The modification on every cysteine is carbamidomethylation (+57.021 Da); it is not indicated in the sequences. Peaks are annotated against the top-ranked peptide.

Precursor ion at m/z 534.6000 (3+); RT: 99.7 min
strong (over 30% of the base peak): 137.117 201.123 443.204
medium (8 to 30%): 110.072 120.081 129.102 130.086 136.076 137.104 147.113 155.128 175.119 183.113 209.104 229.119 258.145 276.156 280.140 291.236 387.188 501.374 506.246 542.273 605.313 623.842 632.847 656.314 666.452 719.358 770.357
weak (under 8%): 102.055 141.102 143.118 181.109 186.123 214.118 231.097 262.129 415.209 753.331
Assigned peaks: 147.113 [y1 +K]; 276.156 [y2 +E]; 506.246 [y4 +TE]; 605.313 [y5 +V]; 719.358 [y6 +N]; 209.104 [b2 +HA]; 280.140 [b3 +A]; 443.204 [b4 +Y]; 542.273 [b5 +V]; 656.314 [b6 +N]; 770.357 [b7 +N]; 129.102 [y1-H2O]; 130.086 [y1-NH3]; 258.145 [y2-H2O]; 387.188 [y3-H2O]; 262.129 [b3-H2O]; 753.331 [b7-NH3]; 181.109 [a2]; 415.209 [a4]; 183.113 [int VT-H2O]; 186.123 [int VN-CO]; 201.123 [int VT]; 214.118 [int VN]; 231.097 [int TE]; 102.055 [immonium E]; 110.072 [immonium H]; 136.076 [immonium Y]
Best hit: HAAYVNNLNVTEEK
Probability: 99%
PTMs: none | Calculated monoisotopic mass: 1600.7845 Da | Precursor error: -4.0 ppm | Bond coverage: 11 of 13 | Species: Homo sapiens | Observed mass: 1600.778 Da | Order not fixed by the main ion series: H1-A2, T11-E12

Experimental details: The biological source of the sample is Homo sapiens. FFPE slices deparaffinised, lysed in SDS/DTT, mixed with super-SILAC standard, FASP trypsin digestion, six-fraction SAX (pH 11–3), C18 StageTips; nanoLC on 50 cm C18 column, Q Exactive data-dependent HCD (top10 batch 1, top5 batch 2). Experimental condition: material: formalin-fixed paraffin-embedded tumor tissue; clinical group: diffuse large B-cell lymphoma; mixed: patient tumor and super-SILAC cell line standard; extract: tryptic peptides, strong anion exchange fractionation. Fragmentation was carried out by HCD.